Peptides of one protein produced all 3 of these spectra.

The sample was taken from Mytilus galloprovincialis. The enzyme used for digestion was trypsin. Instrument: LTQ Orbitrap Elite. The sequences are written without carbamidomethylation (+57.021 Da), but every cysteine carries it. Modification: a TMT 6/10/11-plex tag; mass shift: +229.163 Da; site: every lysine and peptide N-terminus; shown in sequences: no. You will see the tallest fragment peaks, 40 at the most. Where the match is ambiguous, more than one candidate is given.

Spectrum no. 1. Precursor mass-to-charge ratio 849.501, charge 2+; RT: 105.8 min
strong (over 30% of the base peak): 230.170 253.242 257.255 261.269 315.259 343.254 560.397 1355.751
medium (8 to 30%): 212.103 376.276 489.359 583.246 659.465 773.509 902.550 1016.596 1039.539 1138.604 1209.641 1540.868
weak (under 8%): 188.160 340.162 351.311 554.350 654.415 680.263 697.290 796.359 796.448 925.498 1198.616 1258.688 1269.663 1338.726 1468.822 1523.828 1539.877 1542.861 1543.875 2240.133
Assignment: LPNQNENVALK (firm)
Labelled peaks:
- 376.276: y1 +K
- 489.359: y2 +L
- 560.397: y3 +A
- 659.465: y4 +V
- 773.509: y5 +N
- 902.550: y6 +E
- 1016.596: y7 +N
- 1258.688: y9 +NQ
- 1355.751: y10 +P
- 343.254: b1 +L
- 554.350: b3 +PN
- 796.448: b5 +QN
- 925.498: b6 +E
- 1039.539: b7 +N
- 1138.604: b8 +V
- 1209.641: b9 +A
- 1338.726: y10-NH3
- 315.259: a1
- 212.103: internal PN
- 340.162: internal PNQ
- 583.246: internal PNQNE
- 697.290: internal PNQNEN
- 230.170: cleaved tag

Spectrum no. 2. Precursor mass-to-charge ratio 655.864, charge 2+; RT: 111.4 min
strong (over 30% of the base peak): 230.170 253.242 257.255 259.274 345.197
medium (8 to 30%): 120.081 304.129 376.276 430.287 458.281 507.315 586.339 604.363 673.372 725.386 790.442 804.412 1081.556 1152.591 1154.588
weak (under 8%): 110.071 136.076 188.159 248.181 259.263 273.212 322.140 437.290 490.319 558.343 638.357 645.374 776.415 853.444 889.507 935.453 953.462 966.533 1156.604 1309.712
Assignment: DIQSMMK (firm)
Labelled peaks:
- 376.276: y1 +K
- 507.315: y2 +M
- 638.357: y3 +M
- 725.386: y4 +S
- 853.444: y5 +Q
- 966.533: y6 +I
- 345.197: b1 +D
- 458.281: b2 +I
- 586.339: b3 +Q
- 673.372: b4 +S
- 804.412: b5 +M
- 935.453: b6 +M
- 430.287: a2
- 558.343: a3
- 645.374: a4
- 776.415: a5
- 230.170: cleaved tag

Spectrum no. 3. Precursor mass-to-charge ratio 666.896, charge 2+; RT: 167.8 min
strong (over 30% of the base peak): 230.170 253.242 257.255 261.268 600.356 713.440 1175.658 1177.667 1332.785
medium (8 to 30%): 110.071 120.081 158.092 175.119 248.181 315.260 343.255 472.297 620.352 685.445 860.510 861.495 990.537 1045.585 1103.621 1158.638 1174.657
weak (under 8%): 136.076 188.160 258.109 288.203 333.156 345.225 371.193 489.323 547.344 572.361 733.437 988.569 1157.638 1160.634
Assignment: LEQIFQGLR (firm)
Labelled peaks:
- 175.119: y1 +R
- 288.203: y2 +L
- 345.225: y3 +G
- 620.352: y5 +FQ
- 733.437: y6 +I
- 861.495: y7 +Q
- 990.537: y8 +E
- 343.255: b1 +L
- 472.297: b2 +E
- 600.356: b3 +Q
- 713.440: b4 +I
- 860.510: b5 +F
- 988.569: b6 +Q
- 1045.585: b7 +G
- 158.092: y1-NH3
- 315.260: a1
- 572.361: a3
- 685.445: a4
- 1332.785: prec
- 333.156: internal FQG
- 371.193: internal EQI
- 120.081: imm F
- 230.170: cleaved tag

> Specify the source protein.
Receptor-interacting serine/threonine-protein kinase 5 (MGAL_10B022199, A0A8B6D3Z5).

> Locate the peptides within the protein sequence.
DIQSMMK (17-23), LEQIFQGLR (320-328), LPNQNENVALK (703-713).

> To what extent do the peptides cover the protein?
They cover 27 of 965 residues (3%).